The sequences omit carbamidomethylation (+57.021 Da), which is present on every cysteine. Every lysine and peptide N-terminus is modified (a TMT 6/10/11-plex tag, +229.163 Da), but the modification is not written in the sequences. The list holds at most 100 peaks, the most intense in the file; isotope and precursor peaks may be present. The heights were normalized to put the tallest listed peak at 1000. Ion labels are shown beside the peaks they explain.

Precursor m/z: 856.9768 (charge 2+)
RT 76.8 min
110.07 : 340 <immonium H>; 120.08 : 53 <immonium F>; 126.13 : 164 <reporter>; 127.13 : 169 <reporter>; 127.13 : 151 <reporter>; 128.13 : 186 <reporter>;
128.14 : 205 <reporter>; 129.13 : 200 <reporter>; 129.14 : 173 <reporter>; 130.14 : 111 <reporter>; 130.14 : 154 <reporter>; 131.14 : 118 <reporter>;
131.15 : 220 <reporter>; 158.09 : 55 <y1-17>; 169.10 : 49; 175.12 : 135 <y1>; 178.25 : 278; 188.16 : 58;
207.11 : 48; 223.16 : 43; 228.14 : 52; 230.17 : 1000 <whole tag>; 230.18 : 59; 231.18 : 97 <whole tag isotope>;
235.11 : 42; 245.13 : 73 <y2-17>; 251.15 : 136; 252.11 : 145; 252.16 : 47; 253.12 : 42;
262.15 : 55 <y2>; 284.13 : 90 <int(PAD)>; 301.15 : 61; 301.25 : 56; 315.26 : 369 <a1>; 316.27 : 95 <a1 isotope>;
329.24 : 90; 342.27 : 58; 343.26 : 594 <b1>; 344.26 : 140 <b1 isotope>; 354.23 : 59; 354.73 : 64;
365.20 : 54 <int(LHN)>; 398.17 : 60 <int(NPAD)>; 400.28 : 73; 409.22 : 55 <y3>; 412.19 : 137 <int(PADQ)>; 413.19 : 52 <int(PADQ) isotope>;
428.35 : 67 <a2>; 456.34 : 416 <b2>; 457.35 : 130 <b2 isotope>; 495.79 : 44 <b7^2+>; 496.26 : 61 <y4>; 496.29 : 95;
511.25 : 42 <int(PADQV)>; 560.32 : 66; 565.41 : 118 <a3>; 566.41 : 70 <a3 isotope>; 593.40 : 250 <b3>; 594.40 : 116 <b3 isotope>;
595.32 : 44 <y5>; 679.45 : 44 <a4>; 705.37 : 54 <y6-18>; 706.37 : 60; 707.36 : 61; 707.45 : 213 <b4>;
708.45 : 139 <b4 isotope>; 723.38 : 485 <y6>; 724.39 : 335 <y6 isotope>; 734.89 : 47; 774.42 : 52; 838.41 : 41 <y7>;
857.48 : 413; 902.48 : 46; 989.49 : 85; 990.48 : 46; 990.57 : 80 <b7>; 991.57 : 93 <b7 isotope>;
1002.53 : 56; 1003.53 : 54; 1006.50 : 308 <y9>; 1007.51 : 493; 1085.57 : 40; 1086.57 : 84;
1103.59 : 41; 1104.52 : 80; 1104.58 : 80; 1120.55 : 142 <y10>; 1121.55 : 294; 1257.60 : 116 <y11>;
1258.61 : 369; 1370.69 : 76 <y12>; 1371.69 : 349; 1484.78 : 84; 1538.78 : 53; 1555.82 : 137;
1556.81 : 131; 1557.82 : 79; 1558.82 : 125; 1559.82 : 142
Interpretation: ILHNPADQVSFSR [0.99]
Calculated mass: 1711.9209 Da; Error: +10.6 ppm; Share of listed intensity explained: 63%; Bonds covered: 11 of 12; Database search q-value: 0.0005; Neutral mass: 1711.939 Da; Order not fixed by the main ion series: P5-A6

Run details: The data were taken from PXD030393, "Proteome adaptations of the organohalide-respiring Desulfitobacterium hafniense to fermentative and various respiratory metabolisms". The biological material was derived from Desulfitobacterium hafniense DCB-2. Conditions of this sample: strain: DCB-2; material: cells; extract: OFF-Gel peptide fraction; fraction: 09. The protease used was trypsin. Spectra were recorded on Orbitrap Fusion Lumos using HCD fragmentation.